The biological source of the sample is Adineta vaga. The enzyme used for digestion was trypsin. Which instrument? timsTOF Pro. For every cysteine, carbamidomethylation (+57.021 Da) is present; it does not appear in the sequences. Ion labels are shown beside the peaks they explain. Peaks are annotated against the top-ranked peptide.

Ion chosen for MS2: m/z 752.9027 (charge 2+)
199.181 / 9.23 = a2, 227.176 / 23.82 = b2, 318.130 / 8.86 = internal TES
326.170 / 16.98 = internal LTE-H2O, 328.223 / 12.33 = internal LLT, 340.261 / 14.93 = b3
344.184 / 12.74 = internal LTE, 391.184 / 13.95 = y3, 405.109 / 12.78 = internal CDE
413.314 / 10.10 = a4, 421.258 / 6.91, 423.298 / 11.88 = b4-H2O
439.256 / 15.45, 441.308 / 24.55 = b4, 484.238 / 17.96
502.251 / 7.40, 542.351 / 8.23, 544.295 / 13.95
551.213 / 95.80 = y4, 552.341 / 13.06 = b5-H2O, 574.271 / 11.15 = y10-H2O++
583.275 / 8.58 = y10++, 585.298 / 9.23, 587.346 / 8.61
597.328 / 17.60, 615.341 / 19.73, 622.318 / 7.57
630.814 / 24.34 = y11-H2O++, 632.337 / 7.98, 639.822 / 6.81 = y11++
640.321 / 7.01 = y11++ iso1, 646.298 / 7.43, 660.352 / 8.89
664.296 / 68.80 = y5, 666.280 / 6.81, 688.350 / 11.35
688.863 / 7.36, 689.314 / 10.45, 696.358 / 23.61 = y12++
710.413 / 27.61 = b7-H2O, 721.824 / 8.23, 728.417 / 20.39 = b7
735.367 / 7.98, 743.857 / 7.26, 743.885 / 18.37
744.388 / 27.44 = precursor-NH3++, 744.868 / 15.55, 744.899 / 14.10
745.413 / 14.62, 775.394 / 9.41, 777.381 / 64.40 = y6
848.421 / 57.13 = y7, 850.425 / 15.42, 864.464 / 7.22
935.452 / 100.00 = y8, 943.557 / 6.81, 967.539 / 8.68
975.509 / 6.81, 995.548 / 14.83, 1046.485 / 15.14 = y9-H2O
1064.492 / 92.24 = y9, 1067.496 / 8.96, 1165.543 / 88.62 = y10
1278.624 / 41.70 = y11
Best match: LLLTESALLCDEK
Reliability: confident
PTMs: only the fixed ones; Calculated mass: 1503.7854 Da; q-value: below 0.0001; Residues whose order the peaks leave open: D11-K13